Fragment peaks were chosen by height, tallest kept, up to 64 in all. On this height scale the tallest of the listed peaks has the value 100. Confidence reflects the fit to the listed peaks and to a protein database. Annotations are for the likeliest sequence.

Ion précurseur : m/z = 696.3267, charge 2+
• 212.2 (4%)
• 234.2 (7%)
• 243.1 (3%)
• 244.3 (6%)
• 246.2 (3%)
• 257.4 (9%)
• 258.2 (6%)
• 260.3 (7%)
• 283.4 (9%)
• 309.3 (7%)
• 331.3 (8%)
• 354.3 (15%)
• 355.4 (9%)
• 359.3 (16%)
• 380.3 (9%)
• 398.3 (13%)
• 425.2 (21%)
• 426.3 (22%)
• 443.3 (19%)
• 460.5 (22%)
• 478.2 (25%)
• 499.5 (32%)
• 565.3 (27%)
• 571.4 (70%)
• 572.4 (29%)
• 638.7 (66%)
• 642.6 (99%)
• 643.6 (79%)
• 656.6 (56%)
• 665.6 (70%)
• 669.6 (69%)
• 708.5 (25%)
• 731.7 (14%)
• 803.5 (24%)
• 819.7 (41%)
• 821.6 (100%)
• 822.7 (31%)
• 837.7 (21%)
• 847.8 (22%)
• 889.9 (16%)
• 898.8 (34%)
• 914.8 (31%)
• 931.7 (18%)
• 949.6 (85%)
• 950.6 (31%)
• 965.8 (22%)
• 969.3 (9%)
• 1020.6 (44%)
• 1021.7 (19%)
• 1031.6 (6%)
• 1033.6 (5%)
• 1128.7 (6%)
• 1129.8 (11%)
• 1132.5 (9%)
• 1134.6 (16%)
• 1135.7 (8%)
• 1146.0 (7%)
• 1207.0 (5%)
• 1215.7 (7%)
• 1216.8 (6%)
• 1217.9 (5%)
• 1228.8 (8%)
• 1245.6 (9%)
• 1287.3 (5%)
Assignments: y2 = 260.3 | y3 = 331.3 | y4 = 460.5 | y7 = 821.6 | y8 = 949.6 | y9 = 1020.6 | y10 = 1134.6 | b3 = 258.2 | b5 = 443.3 | b6 = 571.4 | b11 = 1132.5 | b12 = 1245.6 | y8-H2O = 931.7 | b4-H2O = 354.3 | b5-H2O = 425.2 | b5-NH3 = 426.3 | b12-NH3 = 1228.8 | a10 = 1033.6 | b8 or y7-H2O = 803.5 | y7 iso1 = 822.7 | y8 iso1 = 950.6 | y9 iso1 = 1021.7 | y10 iso1 = 1135.7
Interpretation: ADANAQMTEEALK - almost certain, 99%
Mods: none
Formula: C56H94N16O23S
Monoisotopic mass: 1390.6398 Da
Error: -0.7 ppm
Share of listed intensity explained: 39%
Cleavages seen: 8 of 12
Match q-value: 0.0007
From protein: Cation channel sperm-associated protein 1 (Catsper1, Q91ZR5)
Taxon: Mus musculus
Order taken from the database: A1-A3, M7-E9

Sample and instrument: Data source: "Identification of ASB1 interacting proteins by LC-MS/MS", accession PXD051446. The biological source of the sample is Mus musculus. Recorded for this sample: material: testis; treatment: anti-ASB1 immunoprecipitation; extract: immunoprecipitate, in-gel tryptic digest. Protein cleavage by trypsin. Which instrument? LTQ Orbitrap Velos. Fragments were measured at unit resolution, so match them within 0.5 m/z.